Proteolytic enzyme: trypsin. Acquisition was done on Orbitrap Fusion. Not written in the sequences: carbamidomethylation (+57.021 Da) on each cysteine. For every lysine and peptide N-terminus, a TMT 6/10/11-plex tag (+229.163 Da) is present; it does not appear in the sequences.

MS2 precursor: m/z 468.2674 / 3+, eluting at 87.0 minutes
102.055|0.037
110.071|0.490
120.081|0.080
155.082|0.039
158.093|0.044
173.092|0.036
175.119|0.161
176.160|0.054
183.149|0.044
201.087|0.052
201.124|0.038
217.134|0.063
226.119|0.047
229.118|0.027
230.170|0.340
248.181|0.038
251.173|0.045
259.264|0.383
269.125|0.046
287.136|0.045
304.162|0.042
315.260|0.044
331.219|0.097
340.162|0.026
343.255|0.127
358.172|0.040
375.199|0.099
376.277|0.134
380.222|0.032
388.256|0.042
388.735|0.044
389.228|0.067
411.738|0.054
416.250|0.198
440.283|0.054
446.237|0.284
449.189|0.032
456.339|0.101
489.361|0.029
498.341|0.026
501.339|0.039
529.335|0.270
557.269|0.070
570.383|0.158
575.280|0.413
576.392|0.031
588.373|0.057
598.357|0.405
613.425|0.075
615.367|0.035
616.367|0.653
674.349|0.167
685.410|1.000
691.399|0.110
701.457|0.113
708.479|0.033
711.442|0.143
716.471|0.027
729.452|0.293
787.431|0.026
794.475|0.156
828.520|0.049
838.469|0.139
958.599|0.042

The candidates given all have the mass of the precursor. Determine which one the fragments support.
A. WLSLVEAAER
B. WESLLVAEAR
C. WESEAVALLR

The answer is WLSLVEAAER, option A.

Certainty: near certain
Identified fragments: 616.367 [b3], 575.280 [y5], 598.357 [b3-H2O], 230.170 [cleaved tag], 729.452 [b4], 446.237 [y4], 529.335 [b2], 416.250 [b1], 674.349 [y6], 175.119 [y1], 711.442 [b4-H2O], 701.457 [a4], 375.199 [y3], 557.269 [y5-H2O], 588.373 [a3], 201.087 [internal-EA], 828.520 [b5], 287.136 [y2-NH3], 158.093 [y1-NH3], 304.162 [y2], 388.256 [a1], 358.172 [y3-NH3], 501.339 [a2], 201.124 [internal-LS], 102.055 [Imm-E], 173.092 [internal-EA-CO], 229.118 [internal-VE], 787.431 [y7]